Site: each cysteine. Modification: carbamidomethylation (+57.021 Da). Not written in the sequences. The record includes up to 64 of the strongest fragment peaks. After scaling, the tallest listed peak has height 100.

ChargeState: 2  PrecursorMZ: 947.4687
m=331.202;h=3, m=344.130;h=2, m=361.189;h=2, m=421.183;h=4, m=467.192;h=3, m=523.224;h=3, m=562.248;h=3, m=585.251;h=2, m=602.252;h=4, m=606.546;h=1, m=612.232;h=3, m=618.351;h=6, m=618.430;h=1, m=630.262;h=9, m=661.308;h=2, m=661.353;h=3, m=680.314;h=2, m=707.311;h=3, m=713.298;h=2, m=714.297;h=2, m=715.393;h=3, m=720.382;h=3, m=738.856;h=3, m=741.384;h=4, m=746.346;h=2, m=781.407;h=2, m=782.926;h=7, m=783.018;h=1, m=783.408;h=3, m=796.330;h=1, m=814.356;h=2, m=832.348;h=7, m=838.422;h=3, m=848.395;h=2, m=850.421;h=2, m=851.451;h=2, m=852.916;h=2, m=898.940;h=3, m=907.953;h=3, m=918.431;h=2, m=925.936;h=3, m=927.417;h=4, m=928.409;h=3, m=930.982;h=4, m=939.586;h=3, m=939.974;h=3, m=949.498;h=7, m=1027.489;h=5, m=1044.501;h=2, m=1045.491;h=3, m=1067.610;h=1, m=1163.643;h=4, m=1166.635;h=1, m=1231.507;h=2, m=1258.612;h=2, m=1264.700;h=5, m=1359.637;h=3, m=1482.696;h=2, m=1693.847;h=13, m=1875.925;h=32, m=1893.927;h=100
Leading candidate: EAEHYTTLVMTTVSSPK
Estimated probability: 99%
PTMs: none | Elemental formula: C82H132N20O29S | Mass error: +2.0 ppm | Cleavages seen: 10 of 16 | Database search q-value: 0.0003 | Protein: Leucine rich repeat containing 37A (Lrrc37a, B1AWG4) | Protein positions: 1681-1697 | Taxon: Mus musculus | Measured neutral mass: 1892.923 Da
Fragment matches:
331.202: y3
618.351: y6
850.421: y8
949.498: y9
1163.643: y11
1264.700: y12
1693.847: y15
467.192: b4
630.262: b5
832.348: b7
1044.501: b9
738.856: b13^2+
838.422: y15-H2O^2+
612.232: b5-H2O
713.298: b6-H2O
927.417: b8-H2O
1359.637: b12-H2O
680.314: b12-H2O^2+
1893.927: prec

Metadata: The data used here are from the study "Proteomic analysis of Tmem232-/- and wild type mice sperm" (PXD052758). The sample was taken from Mus musculus. Sample details: material: sperm from caudal epididymis; time: 8 weeks old; multiplexed genotypes: Tmem232 knockout and wild type. Proteolysis: trypsin. Mass spectrometer: timsTOF Pro. Multiply charged fragments may be listed at their singly charged m/z, since the data were charge-deconvoluted.